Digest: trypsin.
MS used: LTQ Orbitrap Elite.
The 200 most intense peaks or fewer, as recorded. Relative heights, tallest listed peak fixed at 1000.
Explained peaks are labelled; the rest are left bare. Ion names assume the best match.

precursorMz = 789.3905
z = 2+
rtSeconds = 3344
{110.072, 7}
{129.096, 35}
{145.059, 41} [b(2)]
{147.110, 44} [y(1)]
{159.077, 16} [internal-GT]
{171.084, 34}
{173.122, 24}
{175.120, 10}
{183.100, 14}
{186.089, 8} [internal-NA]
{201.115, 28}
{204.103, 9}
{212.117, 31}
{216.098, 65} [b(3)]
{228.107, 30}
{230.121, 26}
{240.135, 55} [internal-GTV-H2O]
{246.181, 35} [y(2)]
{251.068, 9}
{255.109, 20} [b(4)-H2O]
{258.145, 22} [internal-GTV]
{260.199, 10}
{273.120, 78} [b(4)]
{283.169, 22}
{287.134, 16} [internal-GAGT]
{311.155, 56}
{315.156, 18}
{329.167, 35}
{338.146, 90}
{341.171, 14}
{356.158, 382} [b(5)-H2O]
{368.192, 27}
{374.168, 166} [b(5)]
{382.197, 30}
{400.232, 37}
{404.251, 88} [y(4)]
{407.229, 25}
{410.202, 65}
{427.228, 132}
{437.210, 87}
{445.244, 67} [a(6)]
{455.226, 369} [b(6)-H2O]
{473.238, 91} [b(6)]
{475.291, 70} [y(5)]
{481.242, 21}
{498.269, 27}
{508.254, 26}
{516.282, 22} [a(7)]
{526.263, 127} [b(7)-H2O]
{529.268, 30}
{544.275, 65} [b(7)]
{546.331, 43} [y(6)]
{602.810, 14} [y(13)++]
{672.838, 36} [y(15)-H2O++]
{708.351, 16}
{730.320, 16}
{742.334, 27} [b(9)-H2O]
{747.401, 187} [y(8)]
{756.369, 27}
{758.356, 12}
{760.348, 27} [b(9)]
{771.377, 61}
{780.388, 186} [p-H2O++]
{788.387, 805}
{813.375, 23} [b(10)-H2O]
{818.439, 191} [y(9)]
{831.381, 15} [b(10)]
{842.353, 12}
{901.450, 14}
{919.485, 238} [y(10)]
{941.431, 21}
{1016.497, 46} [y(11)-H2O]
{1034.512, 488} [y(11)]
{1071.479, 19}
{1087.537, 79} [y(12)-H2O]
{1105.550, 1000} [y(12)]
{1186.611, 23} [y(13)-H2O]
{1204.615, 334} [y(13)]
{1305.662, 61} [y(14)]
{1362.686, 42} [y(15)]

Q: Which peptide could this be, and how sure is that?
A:
1. SGAGTVADTASNAAGTVK (near certain, 99%)

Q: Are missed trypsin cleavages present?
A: Zero.

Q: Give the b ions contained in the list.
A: b2, b3, b4, b5, b6, b7, b9 and b10.